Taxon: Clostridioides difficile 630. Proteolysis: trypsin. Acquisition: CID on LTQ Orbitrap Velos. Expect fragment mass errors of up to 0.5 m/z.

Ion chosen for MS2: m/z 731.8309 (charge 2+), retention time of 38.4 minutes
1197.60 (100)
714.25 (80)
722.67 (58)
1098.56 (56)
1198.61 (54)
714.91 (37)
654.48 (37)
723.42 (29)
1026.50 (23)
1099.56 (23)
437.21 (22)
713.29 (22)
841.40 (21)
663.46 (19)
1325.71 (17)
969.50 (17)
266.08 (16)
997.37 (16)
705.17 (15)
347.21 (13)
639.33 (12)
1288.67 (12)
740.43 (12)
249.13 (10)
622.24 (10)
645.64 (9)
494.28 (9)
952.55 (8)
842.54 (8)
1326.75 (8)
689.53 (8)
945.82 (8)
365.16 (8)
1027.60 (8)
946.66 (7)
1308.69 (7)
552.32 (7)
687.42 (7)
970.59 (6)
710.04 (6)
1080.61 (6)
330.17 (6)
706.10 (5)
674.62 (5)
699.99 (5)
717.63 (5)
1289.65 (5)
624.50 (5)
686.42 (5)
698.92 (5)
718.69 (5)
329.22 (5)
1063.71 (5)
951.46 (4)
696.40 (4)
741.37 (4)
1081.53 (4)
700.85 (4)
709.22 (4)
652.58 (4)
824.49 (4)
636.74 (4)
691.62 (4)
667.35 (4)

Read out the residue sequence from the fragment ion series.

The precursor, m/z 731.8309 with charge state 2+, has neutral mass 1461.647 Da.

The y ions, taken from the C-terminus, build up from water plus a proton (19.018):
y ion 437.21: +418.19 = a stretch of undetermined residues
y ion 552.32: +115.11 = D
y ion 639.33: +87.01 = S
y ion 740.43: +101.10 = T
y ion 841.40: +100.97 = T
y ion 969.50: +128.10 = K/Q
y ion 1098.56: +129.06 = E
y ion 1197.60: +99.04 = V
y ion 1325.71: +128.11 = K/Q
Spacing between the final y ion and MH+: 136.94 = H

For the b series, read from the N-terminus and start from a proton (1.007):
b2 266.08: +265.07 = a gap consistent with H + K/Q
b3 365.16: +99.08 = V
b4 494.28: +129.12 = E
b ion 824.49: +330.21 = a gap consistent with C(+71.04) + R
b ion 1026.50: +202.01 = a gap consistent with A + M, or D + S, or T + T
b ion 1288.67: +262.17 = a gap consistent with D + F, or D + M(+15.99), or M + M, or V + Y
Mass difference, last b ion to MH+ minus H2O: 155.97 = R

Putting the steps together: H(K/Q)VE(K/Q)TTSD{262.17}R. This is not a full sequence.

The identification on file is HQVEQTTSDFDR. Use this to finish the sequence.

262.17 Da is FD, whose residues add up to 262.095.
Whole peptide: calculated 1461.648 Da, measured 1461.647.

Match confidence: confident
Peak identities: 249.13 b2-NH3 | 266.08 b2 | 347.21 b3-H2O | 365.16 b3 | 437.21 y3 | 494.28 b4 | 552.32 y4 | 622.24 b5 or y5-NH3 | 639.33 y5 | 654.48 y11-H2O²⁺ | 663.46 y11²⁺ | 722.67 parent-H2O²⁺ | 740.43 y6 | 741.37 y6 M+1 | 824.49 b7 | 841.40 y7 | 842.54 y7 M+1 | 951.46 y8-H2O | 952.55 y8-NH3 | 969.50 y8 | 970.59 y8 M+1 | 1026.50 b9 | 1027.60 b9 M+1 | 1080.61 y9-H2O | 1098.56 y9 | 1099.56 y9 M+1 | 1197.60 y10 | 1198.61 y10 M+1 | 1288.67 b11 | 1289.65 b11 M+1 | 1308.69 y11-NH3 | 1325.71 y11 | 1326.75 y11 M+1